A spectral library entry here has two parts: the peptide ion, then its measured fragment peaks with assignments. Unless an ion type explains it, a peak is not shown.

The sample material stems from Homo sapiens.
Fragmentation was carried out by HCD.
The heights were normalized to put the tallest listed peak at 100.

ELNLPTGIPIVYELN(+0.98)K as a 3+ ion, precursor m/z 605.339
[102.0552]=7 "a1"
[129.1024]=22 "y1-H2O"
[130.0864]=17 "y1-NH3"
[136.0758]=13 "immonium Y"
[143.1177]=9 "int(GI-CO)"
[147.1129]=27 "y1"
[171.1129]=10 "int(GI)"
[183.1493]=99 "int(LP-CO)"
[199.1083]=11 "int(PT)"
[200.1392]=12 "int(LN-CO)"
[211.1442]=58 "int(LP)"
[215.1390]=20 "a2"
[225.1235]=17 "b2-H2O"
[228.1339]=10 "int(LN)"
[235.1442]=8 "int(VY-CO)"
[238.1185]=15 "int(PTG-H2O)"
[243.1343]=10 "b2"
[256.1290]=23 "int(PTG)"
[262.1398]=21 "y2"
[263.1394]=12 "int(VY)"
[293.1138]=13 "int(YE)"
[310.2124]=23 "int(PIV)"
[339.1662]=50 "b3-H2O"
[341.2180]=37 "int(LNL)"
[357.1766]=24 "b3"
[369.2137]=19 "int(LPTG)"
[375.2244]=25 "y3"
[392.1814]=12 "int(VYE)"
[452.2512]=16 "b4-H2O"
[470.2604]=14 "b4"
[486.2535]=6 "y4-H2O"
[488.7711]=71 "y8^2"
[504.2666]=18 "y4"
[521.2217]=6 "int(YELN(+0.98))"
[602.3193]=17 "int(PIVYE)"
[667.3276]=42 "y5"
[697.3859]=8 "a7"
[707.3729]=11 "b7-H2O"
[708.3600]=17 "b7-NH3"
[715.4028]=6 "int(PIVYEL)"
[725.3821]=32 "b7"
[766.3979]=100 "y6"
[838.4622]=15 "b8"
[879.4826]=29 "y7"
[976.5346]=83 "y8"
Probability: 0.99